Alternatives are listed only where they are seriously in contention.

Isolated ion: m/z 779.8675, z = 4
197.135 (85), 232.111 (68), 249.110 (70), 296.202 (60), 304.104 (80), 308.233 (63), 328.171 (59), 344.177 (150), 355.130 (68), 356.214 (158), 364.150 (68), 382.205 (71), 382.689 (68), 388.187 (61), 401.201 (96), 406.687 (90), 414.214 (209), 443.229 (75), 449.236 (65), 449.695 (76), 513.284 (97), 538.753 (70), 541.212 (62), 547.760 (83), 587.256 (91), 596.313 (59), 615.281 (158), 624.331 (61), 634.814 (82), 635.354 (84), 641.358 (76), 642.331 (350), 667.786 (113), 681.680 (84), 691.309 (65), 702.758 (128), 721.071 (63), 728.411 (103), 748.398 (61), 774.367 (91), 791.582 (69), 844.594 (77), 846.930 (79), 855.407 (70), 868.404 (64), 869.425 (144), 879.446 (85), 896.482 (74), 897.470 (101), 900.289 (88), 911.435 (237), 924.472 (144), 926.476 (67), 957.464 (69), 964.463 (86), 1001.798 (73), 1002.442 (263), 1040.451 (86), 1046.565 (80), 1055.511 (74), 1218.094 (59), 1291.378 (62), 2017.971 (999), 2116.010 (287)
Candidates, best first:
1) IHYVEMGDGPPVLLC[+57.0215]HGFPESWFSWR 90%
Elemental formula: C146H202N36O37S2; Monoisotopic mass: 3115.4473 Da; Share of listed intensity explained: 37%; Bonds covered: 9 of 25; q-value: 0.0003; Observed mass: 3115.441 Da
Assigned peaks: 344.177 is y2-NH3, 406.687 is b7-H2O^2+, 414.214 is b3, 513.284 is b4, 538.753 is y8-H2O^2+, 547.760 is y8^2+, 642.331 is b5, 868.404 is y6, 911.435 is y14^2+, 1001.798 is y25^3+, 1002.442 is b9, 2017.971 is y16

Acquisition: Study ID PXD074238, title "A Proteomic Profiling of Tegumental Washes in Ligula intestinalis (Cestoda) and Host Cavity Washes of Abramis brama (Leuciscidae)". Experimental condition: extract: PBS wash with protease inhibitors. Proteins were proteolysed with trypsin. The data come from timsTOF Pro.